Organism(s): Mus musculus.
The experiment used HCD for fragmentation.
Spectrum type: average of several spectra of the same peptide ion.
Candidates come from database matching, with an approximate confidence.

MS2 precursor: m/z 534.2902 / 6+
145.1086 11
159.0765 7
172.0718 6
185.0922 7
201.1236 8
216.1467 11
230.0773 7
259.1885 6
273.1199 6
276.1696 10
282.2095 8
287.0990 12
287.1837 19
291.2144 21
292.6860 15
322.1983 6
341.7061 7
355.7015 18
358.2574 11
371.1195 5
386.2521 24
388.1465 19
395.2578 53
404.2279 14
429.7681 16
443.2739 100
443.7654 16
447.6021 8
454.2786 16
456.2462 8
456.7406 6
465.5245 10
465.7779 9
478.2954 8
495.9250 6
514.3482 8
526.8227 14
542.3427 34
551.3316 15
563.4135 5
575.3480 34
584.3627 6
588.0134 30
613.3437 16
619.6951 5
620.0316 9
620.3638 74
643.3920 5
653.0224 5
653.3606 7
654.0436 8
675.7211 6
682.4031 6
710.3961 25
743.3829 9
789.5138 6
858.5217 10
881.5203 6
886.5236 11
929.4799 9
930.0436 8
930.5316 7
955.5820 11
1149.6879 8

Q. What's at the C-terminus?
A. K = lysine.

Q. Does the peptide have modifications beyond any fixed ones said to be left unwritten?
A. Yes. To be listed: an iTRAQ 4-plex tag on the N-terminus, an iTRAQ 4-plex tag on K16, phosphorylation on S21, an iTRAQ 4-plex tag on K24 and an iTRAQ 4-plex tag on K25.

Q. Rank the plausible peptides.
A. [iTRAQ4plex]-AAVGVTGNDITTPPNK[iTRAQ4plex]EPPPS[Phospho]PEK[iTRAQ4plex]K[iTRAQ4plex] (prob. 0.99)

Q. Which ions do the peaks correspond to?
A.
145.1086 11 whole tag
159.0765 7 int(TG)
172.0718 6 int(GN)
185.0922 7 unknown
201.1236 8 int(VT)
216.1467 11 b1
230.0773 7 int(ND)
259.1885 6 a2
273.1199 6 int(TGN)
276.1696 10 unknown
282.2095 8 y2²⁺
287.0990 12 int(GND)
287.1837 19 b2
291.2144 21 y1
292.6860 15 unknown
322.1983 6 unknown
341.7061 7 unknown
355.7015 18 unknown
358.2574 11 a3
371.1195 5 unknown
386.2521 24 b3
388.1465 19 int(TGND)
395.2578 53 y4²⁺
404.2279 14 unknown
429.7681 16 y5-H3PO4²⁺
443.2739 100 b4
443.7654 16 unknown
447.6021 8 unknown
454.2786 16 unknown
456.2462 8 unknown
456.7406 6 unknown
465.5245 10 unknown
465.7779 9 unknown
478.2954 8 y6-H3PO4²⁺
495.9250 6 unknown
514.3482 8 a5
526.8227 14 y7-H3PO4²⁺
542.3427 34 b5
551.3316 15 unknown
563.4135 5 y2
575.3480 34 y8-H3PO4²⁺
584.3627 6 unknown
588.0134 30 unknown
613.3437 16 int(PNK[iTRAQ4plex]E)
619.6951 5 unknown
620.0316 9 unknown
620.3638 74 unknown
643.3920 5 b6
653.0224 5 y13³⁺
653.3606 7 y13³⁺ isotope
654.0436 8 unknown
675.7211 6 unknown
682.4031 6 b7-H2O
710.3961 25 int(PPNK[iTRAQ4plex]E)
743.3829 9 unknown
789.5138 6 y4
858.5217 10 y5-H3PO4
881.5203 6 y12-H3PO4²⁺
886.5236 11 unknown
929.4799 9 b9
930.0436 8 y13-H3PO4²⁺
930.5316 7 y13-H3PO4²⁺ isotope
955.5820 11 y6-H3PO4
1149.6879 8 y8-H3PO4

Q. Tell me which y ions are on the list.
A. y1, y2, y4 and y13.

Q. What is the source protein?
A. Microtubule-associated protein 4 (Map4, P27546), residues 647 to 671.

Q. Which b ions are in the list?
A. b1, b2, b3, b4, b5, b6 and b9.